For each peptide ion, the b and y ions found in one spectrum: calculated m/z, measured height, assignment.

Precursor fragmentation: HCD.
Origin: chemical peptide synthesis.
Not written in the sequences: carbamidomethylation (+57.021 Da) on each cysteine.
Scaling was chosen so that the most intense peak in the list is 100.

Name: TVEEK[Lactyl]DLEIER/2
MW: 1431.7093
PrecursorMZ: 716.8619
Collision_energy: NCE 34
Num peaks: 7
175.119 70 y1
201.123 31 b2
330.166 100 b3
459.209 9 b4
659.325 8 b5
774.352 10 b6
887.436 11 b7

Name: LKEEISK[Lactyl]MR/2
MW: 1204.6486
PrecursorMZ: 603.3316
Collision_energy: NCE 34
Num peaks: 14
175.119 15 y1
242.186 12 b2
306.159 2 y2
353.699 1 y5^2
371.229 7 b3
500.271 2 b4
506.276 3 y3
546.790 21 y8^2
593.308 23 y4
613.356 1 b5
706.392 22 y5
835.434 32 y6
964.477 100 y7
1092.572 4 y8

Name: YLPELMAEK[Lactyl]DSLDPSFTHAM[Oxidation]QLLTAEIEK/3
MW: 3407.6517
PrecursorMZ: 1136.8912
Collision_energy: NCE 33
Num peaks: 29
147.113 60 y1
276.155 39 y2
277.155 35 b2
389.239 54 y3
503.250 22 b4
518.282 43 y4
589.319 40 y5
616.334 16 b5
690.367 68 y6
700.366 26 y12^2
750.890 15 y13^2
803.451 39 y7
818.412 9 b7
824.424 12 y14^2
916.467 100 y16^2
916.535 9 y8
973.980 16 y17^2
1074.038 26 y19^2
1131.552 30 y20^2
1191.629 11 y10
1231.610 25 y21^2
1262.666 21 y11
1296.131 13 y22^2
1303.611 13 b22^2
1331.649 21 y23^2
1397.170 11 y24^2
1399.725 21 y12
1500.773 18 y13
1831.926 19 y16

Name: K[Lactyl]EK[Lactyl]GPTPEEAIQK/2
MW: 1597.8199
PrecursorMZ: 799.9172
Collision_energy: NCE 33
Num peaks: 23
147.113 13 y1
275.171 17 y2
330.166 48 b2
388.255 11 y3
407.719 2 y7^2
459.293 18 y4
506.769 4 y9^2
530.282 62 b3
587.304 12 b4
588.335 11 y5
635.338 9 y11^2
717.378 4 y6
785.404 13 b6
814.430 80 y7
915.478 11 y8
1011.499 3 b8
1012.531 52 y9
1069.552 100 y10
1140.542 2 b9
1211.579 8 b10
1269.668 44 y11
1324.663 2 b11
1398.711 9 y12

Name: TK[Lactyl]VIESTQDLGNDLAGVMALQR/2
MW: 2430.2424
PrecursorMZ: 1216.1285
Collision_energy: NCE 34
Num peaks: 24
175.119 22 y1
302.171 100 b2
303.178 21 y2
401.239 95 b3
416.262 10 y3
487.299 19 y4
514.324 13 b4
618.339 36 y5
643.366 9 b5
717.408 6 y6
774.429 29 y7
845.466 23 y8
958.550 31 y9
1073.577 11 y10
1187.615 6 b10
1187.620 6 y11
1244.637 52 b11
1244.642 52 y12
1357.726 32 y13
1472.753 18 y14
1600.811 10 y15
1701.859 8 y16
1788.891 22 y17
1917.933 10 y18

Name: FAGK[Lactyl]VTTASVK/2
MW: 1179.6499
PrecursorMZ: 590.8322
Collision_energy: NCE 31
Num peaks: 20
147.113 32 y1
219.113 61 b2
246.181 11 y2
276.134 14 b3
288.163 1 b5^2
333.213 19 y3
404.250 9 y4
453.269 9 y8^2
468.245 1 b9^2
476.250 20 b4
481.779 4 y9^2
505.298 21 y5
517.298 5 y10^2
606.346 64 y6
676.366 2 b6
705.414 100 y7
848.451 1 b8
905.530 12 y8
962.552 87 y9
1033.589 23 y10